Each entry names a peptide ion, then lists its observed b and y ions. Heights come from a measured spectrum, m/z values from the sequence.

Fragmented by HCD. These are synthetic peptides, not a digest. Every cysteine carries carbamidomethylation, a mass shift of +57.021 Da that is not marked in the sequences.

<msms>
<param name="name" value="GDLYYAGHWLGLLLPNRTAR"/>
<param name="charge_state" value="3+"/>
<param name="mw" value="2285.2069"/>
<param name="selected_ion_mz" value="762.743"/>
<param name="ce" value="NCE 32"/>
<moz>173.0557 175.1190 286.1397 357.7039 414.2459 449.2031 555.8408 612.2664 612.3828 683.3035 705.4224 714.4006 773.9519 802.4626 837.9812 877.3839 919.5128 1001.0445 1057.5865</moz>
<intensity>2 7 40 3 3 14 9 4 16 2 41 3 27 80 100 2 96 36 3</intensity>
<ion>"b2" "y1" "b3" "y6^2" "y7^2" "b4" "y10^2" "b5" "y11^2" "b6" "y12^2" "y6" "y13^2" "y14^2" "y15^2" "b8" "y16^2" "y17^2" "y18^2"</ion>
</msms>

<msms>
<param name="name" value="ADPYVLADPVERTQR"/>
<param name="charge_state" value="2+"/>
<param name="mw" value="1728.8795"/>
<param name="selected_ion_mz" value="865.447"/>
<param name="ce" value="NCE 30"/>
<moz>175.1190 284.1241 443.2487 447.1874 546.2559 560.3263 592.8228 659.3399 730.3770 772.4150 845.4039 885.4901 1000.5170 1071.5542 1184.6382</moz>
<intensity>3 1 37 3 5 1 1 7 2 100 3 16 2 1 2</intensity>
<ion>"y1" "b3" "y7^2" "b4" "b5" "y4" "y10^2" "b6" "b7" "y13^2" "b8" "y7" "y8" "y9" "y10"</ion>
</msms>

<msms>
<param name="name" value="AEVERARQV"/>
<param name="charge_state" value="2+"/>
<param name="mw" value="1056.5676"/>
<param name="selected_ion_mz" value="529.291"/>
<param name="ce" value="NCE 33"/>
<moz>118.0863 201.0870 246.1448 300.1554 315.1957 379.7170 402.2459 406.7223 429.2512 470.7516 473.2831 493.7725 585.2991 629.3842 656.3362 758.4268 812.4373 857.4952</moz>
<intensity>4 73 7 11 40 22 8 55 100 18 23 6 11 1 4 2 6 1</intensity>
<ion>"y1" "b2" "y2" "b3" "y5^2" "y6^2" "y3" "b7^2" "y7^2" "b8^2" "y4" "y8^2" "b5" "y5" "b6" "y6" "b7" "y7"</ion>
</msms>

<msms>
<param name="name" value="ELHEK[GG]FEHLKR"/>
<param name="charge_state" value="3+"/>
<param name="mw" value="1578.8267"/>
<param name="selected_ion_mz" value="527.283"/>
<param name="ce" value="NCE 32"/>
<moz>175.1190 243.1339 277.1821 303.2139 341.7034 380.1928 415.2376 416.2980 509.2354 536.3065 553.3569 600.8278 639.3173 669.3573 682.3995 703.3647 725.8993 829.4679 898.4418 1027.4844 1071.6058 1200.6484</moz>
<intensity>31 3 31 19 3 19 9 38 7 36 38 64 3 100 17 3 3 17 5 3 7 5</intensity>
<ion>"y1" "b2" "y4^2" "y2" "y5^2" "b3" "y6^2" "y3" "b4" "y7^2" "y4" "y8^2" "b9^2" "y9^2" "y5" "b10^2" "y10^2" "y6" "b6" "b7" "y7" "y8"</ion>
</msms>

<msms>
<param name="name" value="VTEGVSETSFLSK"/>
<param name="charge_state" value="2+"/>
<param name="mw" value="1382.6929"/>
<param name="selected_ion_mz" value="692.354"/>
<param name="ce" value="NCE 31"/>
<moz>147.1128 201.1234 234.1448 330.1660 347.2289 387.1874 486.2558 494.2973 581.3293 592.2957 682.3770 803.3781 811.4196 898.4517 997.5201 1054.5415 1183.5841 1284.6318</moz>
<intensity>13 39 23 3 15 30 6 10 16 1 27 2 19 100 14 47 34 9</intensity>
<ion>"y1" "b2" "y2" "b3" "y3" "b4" "b5" "y4" "y5" "y11^2" "y6" "b8" "y7" "y8" "y9" "y10" "y11" "y12"</ion>
</msms>

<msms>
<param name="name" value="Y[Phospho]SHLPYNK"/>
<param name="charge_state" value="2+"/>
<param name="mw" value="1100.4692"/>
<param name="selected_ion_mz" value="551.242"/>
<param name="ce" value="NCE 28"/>
<moz>147.1128 261.1557 331.0690 386.2110 424.2191 429.7271 468.1279 521.2719 581.2119 634.3559 678.2647 771.4148 841.3280 858.4468 955.3710</moz>
<intensity>29 31 1 36 8 9 64 91 100 25 12 7 34 1 19</intensity>
<ion>"y1" "y2" "b2" "y6^2" "y3" "y7^2" "b3" "y4" "b4" "y5" "b5" "y6" "b6" "y7" "b7"</ion>
</msms>

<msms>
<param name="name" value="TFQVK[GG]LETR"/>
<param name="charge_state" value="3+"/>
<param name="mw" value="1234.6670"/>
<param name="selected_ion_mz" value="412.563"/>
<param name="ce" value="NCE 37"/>
<moz>175.1190 249.1234 276.1666 377.1819 380.7192 405.2092 518.2933 760.4312 859.4996</moz>
<intensity>28 15 83 13 3 59 100 23 11</intensity>
<ion>"y1" "b2" "y2" "b3" "y5^2" "y3" "y4" "y5" "y6"</ion>
</msms>

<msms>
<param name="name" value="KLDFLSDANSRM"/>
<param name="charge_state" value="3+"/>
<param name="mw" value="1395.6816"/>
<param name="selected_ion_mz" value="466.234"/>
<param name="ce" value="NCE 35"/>
<moz>150.0583 242.1863 254.1208 289.6394 306.1594 352.7025 357.2133 393.1915 504.2816 507.2344 578.2715 617.3657 693.2985 704.3978 780.3305 819.4247 890.4618</moz>
<intensity>6 4 2 2 6 2 19 50 73 100 66 23 37 4 31 22 1</intensity>
<ion>"y1" "b2" "y4^2" "y5^2" "y2" "b6^2" "b3" "y3" "b4" "y4" "y5" "b5" "y6" "b6" "y7" "b7" "b8"</ion>
</msms>

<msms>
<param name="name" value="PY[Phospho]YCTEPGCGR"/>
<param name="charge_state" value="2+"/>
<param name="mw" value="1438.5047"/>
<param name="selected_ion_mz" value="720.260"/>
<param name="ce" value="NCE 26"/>
<moz>175.1190 232.1404 341.0897 504.1530 546.2453 664.1837 675.2879 765.2314 776.3356 894.2739 936.3662 1099.4296 1342.4592</moz>
<intensity>10 4 57 22 100 13 17 5 22 38 22 50 14</intensity>
<ion>"y1" "y2" "b2" "b3" "y5" "b4" "y6" "b5" "y7" "b6" "y8" "y9" "y10"</ion>
</msms>

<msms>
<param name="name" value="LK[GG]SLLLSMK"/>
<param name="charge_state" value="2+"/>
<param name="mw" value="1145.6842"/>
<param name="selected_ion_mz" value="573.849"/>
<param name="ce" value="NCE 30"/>
<moz>147.1128 278.1533 356.2292 365.1853 443.2613 478.2694 517.3074 556.3453 591.3535 669.4294 704.4375 782.5134 791.4695 869.5455 1033.6074</moz>
<intensity>13 8 14 20 6 13 28 7 10 7 10 5 100 4 11</intensity>
<ion>"y1" "y2" "b2" "y3" "b3" "y4" "y8^2" "b4" "y5" "b5" "y6" "b6" "y7" "b7" "y8"</ion>
</msms>

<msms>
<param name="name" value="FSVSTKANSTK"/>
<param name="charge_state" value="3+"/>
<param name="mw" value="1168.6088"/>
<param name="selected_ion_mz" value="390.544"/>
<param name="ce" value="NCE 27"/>
<moz>147.1128 235.1077 248.1605 324.6874 335.1925 375.2112 418.7273 449.2354 468.2614 511.7775 520.2725 648.3675 749.4152 836.4472</moz>
<intensity>11 20 5 9 4 15 97 8 62 100 33 20 17 51</intensity>
<ion>"y1" "b2" "y2" "y6^2" "y3" "y7^2" "y8^2" "y4" "y9^2" "y10^2" "y5" "y6" "y7" "y8"</ion>
</msms>

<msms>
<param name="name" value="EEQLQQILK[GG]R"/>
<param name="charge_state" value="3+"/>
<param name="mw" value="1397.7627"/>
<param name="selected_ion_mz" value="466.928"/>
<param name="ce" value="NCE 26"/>
<moz>175.1190 209.1321 259.0925 265.6741 322.2161 386.2454 387.1510 417.2568 450.2747 500.2351 506.8167 530.3409 570.8460 628.2937 643.4250 756.3522 771.4835 869.4363 899.5421</moz>
<intensity>14 3 5 17 15 9 15 39 18 10 26 100 8 7 34 10 23 2 3</intensity>
<ion>"y1" "y2^2" "b2" "y3^2" "y4^2" "y5^2" "b3" "y2" "y6^2" "b4" "y7^2" "y3" "y8^2" "b5" "y4" "b6" "y5" "b7" "y6"</ion>
</msms>